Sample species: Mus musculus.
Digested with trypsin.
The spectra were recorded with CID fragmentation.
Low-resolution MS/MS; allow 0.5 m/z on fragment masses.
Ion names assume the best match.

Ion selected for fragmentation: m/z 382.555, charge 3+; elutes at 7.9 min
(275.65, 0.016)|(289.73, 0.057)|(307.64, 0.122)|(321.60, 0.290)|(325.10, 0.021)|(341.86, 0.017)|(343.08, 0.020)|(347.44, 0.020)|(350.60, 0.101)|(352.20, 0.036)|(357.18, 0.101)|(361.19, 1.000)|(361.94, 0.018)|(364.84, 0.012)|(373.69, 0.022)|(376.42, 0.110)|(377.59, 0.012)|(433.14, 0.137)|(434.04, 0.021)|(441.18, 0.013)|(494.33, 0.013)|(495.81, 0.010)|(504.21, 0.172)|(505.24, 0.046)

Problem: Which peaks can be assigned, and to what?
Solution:
* 433.14 = y2
* 504.21 = y3
* 321.60 = b4^2 or y4^2
* 357.18 = b5^2 or y5^2

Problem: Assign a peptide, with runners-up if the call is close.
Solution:
1) [+229.1629]-M[+15.9949]GAHAGK[+229.1629] - almost certain, 99%

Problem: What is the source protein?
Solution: Pre-mRNA-splicing factor RBM22 (Rbm22, Q8BHS3), residues 410 to 416.

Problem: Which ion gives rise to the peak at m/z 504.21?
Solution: m/z 504.21 is labelled y3, which refers to the last 3 residues (AGK), charge 1+.

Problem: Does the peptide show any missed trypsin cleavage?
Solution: No, none.